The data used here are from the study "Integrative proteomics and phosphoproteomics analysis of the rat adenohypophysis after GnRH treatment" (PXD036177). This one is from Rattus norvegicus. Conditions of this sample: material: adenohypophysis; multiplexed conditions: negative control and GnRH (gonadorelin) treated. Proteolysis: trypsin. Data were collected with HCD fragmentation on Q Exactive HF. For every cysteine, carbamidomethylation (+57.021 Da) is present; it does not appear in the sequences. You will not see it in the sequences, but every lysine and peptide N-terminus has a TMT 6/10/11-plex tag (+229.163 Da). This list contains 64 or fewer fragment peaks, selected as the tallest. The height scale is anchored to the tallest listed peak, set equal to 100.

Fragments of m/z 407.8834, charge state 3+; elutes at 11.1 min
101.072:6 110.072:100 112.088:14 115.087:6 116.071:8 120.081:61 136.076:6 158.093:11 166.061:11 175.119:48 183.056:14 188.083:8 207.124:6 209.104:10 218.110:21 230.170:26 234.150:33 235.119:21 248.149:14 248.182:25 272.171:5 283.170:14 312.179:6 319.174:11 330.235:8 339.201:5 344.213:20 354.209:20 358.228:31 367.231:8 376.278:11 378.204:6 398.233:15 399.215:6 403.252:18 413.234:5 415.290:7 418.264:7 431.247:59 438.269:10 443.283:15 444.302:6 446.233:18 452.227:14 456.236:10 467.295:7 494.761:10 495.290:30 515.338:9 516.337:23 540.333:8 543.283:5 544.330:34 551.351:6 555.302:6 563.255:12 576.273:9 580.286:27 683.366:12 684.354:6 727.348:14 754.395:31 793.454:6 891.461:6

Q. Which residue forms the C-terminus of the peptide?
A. It is arginine (R).

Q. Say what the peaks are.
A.
y1: 175.12
y3: 452.23
y4: 580.29
y5: 727.35
b1: 358.23
b2: 495.29
b2^2: 248.15
y1-NH3: 158.09
y4-NH3: 563.26
a1: 330.24
a2: 467.30
imm Q: 101.07
imm H: 110.07
imm R-NH3: 112.09
imm F: 120.08
imm Y: 136.08
tag ion: 230.17

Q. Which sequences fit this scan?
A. {"QHFQNYR": 0.95}
Probably mixed in: GGSLPPHAQVHGSR (4+), giving y3 319.17, b2 344.21, b3 431.25, y4 456.24, b4 544.33, y5 555.30, y7 754.40, y8 891.46